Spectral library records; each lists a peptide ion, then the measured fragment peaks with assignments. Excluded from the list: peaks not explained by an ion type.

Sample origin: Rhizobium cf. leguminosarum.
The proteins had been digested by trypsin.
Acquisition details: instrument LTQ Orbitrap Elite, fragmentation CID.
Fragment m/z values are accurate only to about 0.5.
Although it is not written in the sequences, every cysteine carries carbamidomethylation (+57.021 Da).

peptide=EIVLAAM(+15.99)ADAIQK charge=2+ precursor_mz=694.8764
    (342.03 175) b3
    (388.16 160) y3
    (427.17 99) a4
    (455.19 103) b4
    (498.20 136) a5
    (508.20 218) b5-H2O
    (526.31 186) b5
    (573.74 440) y11^2
    (574.26 404) y5
    (579.25 109) b6-H2O
    (597.26 118) b6
    (645.33 284) y6
    (685.72 132) precursor-H2O^2
    (744.34 116) b7
    (792.34 554) y7
    (815.30 122) b8
    (863.36 1000) y8
    (864.36 160) y8 13C
    (930.38 217) b9
    (934.44 771) y9
    (935.36 183) y9 13C
    (1001.44 175) b10
    (1047.53 431) y10
    (1048.53 170) y10 13C
    (1114.59 235) b11
    (1115.51 120) b11 13C
    (1146.63 105) y11
    (1242.59 271) b12
    (1243.63 114) b12 13C
How sure: confident

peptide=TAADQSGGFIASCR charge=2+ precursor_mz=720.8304
    (335.00 113) y2
    (359.01 126) b4
    (422.03 734) y3
    (422.97 78) y3 13C
    (487.10 147) b5
    (493.10 1000) y4
    (494.04 145) y4 13C
    (556.16 83) b6-H2O
    (557.11 204) b6-NH3
    (574.02 187) b6
    (599.17 132) y11^2
    (606.17 545) y5
    (607.19 141) y5 13C
    (613.20 92) b7-H2O
    (631.25 83) b7
    (634.63 476) y12^2
    (670.21 88) b8-H2O or y13^2
    (688.25 154) b8
    (711.78 398) precursor-H2O^2
    (753.28 216) y6
    (810.33 321) y7
    (811.34 121) y7 13C
    (817.30 193) b9-H2O
    (818.35 84) b9-H2O 13C
    (835.25 129) b9
    (836.26 88) b9 13C
    (867.34 873) y8
    (868.30 341) y8 13C
    (930.37 251) b10-H2O
    (948.35 374) b10
    (949.29 126) b10 13C
    (954.37 905) y9
    (955.39 339) y9 13C
    (1001.39 212) b11-H2O
    (1019.37 288) b11
    (1020.40 122) b11 13C
    (1082.45 383) y10
    (1083.40 114) y10 13C
    (1106.38 122) b12
    (1197.53 215) y11
    (1198.46 84) y11 13C
    (1268.52 73) y12
How sure: confident

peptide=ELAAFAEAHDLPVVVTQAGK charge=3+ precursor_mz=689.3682
    (449.64 1000) y9^2
    (504.10 467) y5
    (514.10 146) b5-H2O
    (603.19 590) y6 or b6
    (633.24 216) b12^2
    (702.26 555) y7
    (703.14 210) y7 13C
    (723.30 156) b14-H2O^2 or y14-H2O^2
    (732.71 306) y14^2 or b14^2
    (767.83 487) y15^2
    (781.74 134) b15^2
    (801.33 156) y8
    (832.21 131) b16^2 or y16-H2O^2
    (841.90 479) y16^2
    (877.29 288) y17^2
    (898.37 696) y9
    (899.44 334) y9 13C
    (912.86 440) y18^2
    (1037.29 168) b10-H2O
    (1168.37 501) b11
    (1169.37 214) b11 13C
How sure: confident

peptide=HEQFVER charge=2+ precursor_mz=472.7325
    (174.97 99) y1
    (238.99 137) a2
    (248.97 262) b2-H2O
    (266.98 447) b2
    (304.00 57) y2
    (403.09 79) y3
    (404.26 11) y3 13C
    (463.67 208) precursor-H2O^2
    (514.26 24) a4
    (542.17 51) b4
    (543.09 22) b4 13C
    (550.27 253) y4
    (551.28 74) y4 13C
    (641.27 79) b5
    (642.15 16) b5 13C
    (660.28 68) y5-H2O
    (661.22 99) y5-NH3
    (678.34 1000) y5
    (679.28 299) y5 13C
    (770.34 171) b6
    (771.36 45) b6 13C
    (789.37 27) y6-H2O
    (790.44 16) y6-H2O 13C
    (807.36 676) y6
    (808.35 301) y6 13C
How sure: confident